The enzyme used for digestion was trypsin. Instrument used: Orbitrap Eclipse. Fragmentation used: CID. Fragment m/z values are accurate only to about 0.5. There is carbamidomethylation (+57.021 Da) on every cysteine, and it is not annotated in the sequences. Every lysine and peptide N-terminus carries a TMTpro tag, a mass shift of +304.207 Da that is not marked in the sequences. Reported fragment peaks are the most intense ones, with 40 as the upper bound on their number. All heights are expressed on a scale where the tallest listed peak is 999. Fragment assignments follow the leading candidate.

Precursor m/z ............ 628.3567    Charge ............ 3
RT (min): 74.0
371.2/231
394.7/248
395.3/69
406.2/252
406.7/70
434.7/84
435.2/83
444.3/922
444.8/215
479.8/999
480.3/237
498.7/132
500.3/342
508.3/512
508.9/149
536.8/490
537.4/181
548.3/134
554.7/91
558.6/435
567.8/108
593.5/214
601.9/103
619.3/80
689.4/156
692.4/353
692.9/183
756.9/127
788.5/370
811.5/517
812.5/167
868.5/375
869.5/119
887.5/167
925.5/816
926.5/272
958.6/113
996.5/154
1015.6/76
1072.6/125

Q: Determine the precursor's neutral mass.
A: 1882.048 Da, i.e. (m/z − 1.00728) × 3.

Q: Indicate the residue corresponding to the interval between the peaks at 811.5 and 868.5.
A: Difference 57.0, in line with glycine (G) (residue mass 57.0).

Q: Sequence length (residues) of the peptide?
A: Its length is 16 residues.

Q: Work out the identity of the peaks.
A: 371.2 -> y3; 500.3 -> y4; 811.5 -> y7; 406.2 -> y7^2+; 868.5 -> y8; 434.7 -> y8^2+; 925.5 -> y9; 996.5 -> y10; 498.7 -> y10^2+; 548.3 -> y11^2+; 689.4 -> b4; 788.5 -> b5; 887.5 -> b6; 444.3 -> b6^2+; 958.6 -> b7; 479.8 -> b7^2+; 1015.6 -> b8; 508.3 -> b8^2+; 1072.6 -> b9; 536.8 -> b9^2+; 692.4 -> b12^2+; 756.9 -> b13^2+; 812.5 -> y7 isotope; 926.5 -> y9 isotope

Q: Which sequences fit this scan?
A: LDGVVVAGGPDVEPVR, 99%

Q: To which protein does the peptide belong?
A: Glutamine amidotransferase (KY5_1411, A0A291Q401), residues 62 to 77.

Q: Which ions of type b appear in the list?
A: b4, b5, b6, b7, b8, b9, b12 and b13.